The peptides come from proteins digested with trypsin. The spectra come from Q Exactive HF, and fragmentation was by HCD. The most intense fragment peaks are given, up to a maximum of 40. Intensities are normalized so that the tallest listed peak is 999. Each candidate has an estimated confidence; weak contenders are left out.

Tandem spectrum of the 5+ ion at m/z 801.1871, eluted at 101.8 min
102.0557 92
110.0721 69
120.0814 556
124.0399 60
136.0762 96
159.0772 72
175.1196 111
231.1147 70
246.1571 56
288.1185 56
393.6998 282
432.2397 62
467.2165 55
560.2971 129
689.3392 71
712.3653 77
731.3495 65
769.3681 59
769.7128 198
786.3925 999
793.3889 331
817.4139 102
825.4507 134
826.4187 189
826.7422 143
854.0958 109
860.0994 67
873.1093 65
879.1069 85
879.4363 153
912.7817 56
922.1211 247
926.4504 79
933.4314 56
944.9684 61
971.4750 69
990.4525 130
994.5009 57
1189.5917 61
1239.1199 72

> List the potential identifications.
ERPEISLPSDFEHTIHVGFDAVTGEFTGM[Oxidation]PEQWAR (prob. 0.99)

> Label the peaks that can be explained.
y6 at 786.3925; immonium F at 120.0814; b21³⁺ at 793.3889; y6²⁺ at 393.6998; b25³⁺ at 922.1211; b20³⁺ at 769.7128; b22³⁺ at 826.4187; b24³⁺ 13C at 879.4363; b7 at 825.4507; y8 at 990.4525; y4 at 560.2971; y1 at 175.1196; a1 at 102.0557; b24³⁺ at 879.1069; y8-CH4SO at 926.4504; b6 at 712.3653; TG internal at 159.0772; b22²⁺ at 1239.1199; y5 at 689.3392; immonium H at 110.0721; b23³⁺ at 860.0994; y3 at 432.2397; b16²⁺ at 944.9684; b21²⁺ at 1189.5917; b13²⁺ at 769.3681; b17²⁺ at 994.5009; TGE internal at 288.1185; y7 at 933.4314; y2 at 246.1571; y7²⁺ at 467.2165

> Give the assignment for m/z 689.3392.
m/z 689.3392 is due to y5, that is, the last 5 residues (EQWAR), charge 1+.

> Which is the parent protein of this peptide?
Serine/threonine-protein kinase PAK 1 (PAK1, Q13153), residues 71 to 105.

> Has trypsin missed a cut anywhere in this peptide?
No, none.